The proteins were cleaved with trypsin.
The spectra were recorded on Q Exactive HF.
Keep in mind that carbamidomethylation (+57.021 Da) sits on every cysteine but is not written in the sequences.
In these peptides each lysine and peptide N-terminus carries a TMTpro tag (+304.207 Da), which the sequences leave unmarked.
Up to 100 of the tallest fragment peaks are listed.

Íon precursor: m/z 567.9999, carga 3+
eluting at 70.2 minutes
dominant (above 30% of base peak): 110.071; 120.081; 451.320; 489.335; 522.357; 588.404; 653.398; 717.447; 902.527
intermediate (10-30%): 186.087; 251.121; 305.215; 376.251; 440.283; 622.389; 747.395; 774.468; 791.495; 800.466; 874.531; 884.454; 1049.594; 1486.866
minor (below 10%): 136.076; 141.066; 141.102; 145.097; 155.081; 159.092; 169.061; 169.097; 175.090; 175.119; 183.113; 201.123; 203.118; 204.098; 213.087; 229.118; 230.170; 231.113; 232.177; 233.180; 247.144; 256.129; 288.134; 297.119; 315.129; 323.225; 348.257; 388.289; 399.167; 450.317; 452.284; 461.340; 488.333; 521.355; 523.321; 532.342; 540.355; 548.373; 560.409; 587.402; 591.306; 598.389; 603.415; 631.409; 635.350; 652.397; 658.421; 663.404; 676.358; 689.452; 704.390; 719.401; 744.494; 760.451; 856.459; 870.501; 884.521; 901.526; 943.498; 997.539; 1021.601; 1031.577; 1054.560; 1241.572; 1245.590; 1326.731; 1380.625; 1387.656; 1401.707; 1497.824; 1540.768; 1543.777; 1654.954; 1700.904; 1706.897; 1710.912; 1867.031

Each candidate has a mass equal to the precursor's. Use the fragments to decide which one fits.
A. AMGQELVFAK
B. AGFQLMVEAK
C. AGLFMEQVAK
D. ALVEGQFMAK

Answer D: ALVEGQFMAK.

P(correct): 99%
Assignments: immonium F 120.08, int. GQ 186.09, int. VE-28 201.12, int. VE 229.12, int. EGQ-18 297.12, tag ion 305.22, int. EGQ 315.13, a1 348.26, b1 376.25, y1 451.32, a2 461.34, b2 489.34, y2 522.36, a3 560.41, b3 588.40, y3 653.40, a4 689.45, b4 717.45, b5 774.47, y4 800.47, a6 874.53, b6-18 884.52, b6 902.53, a7 1021.60, b7-18 1031.58, b7 1049.59, y9 1326.73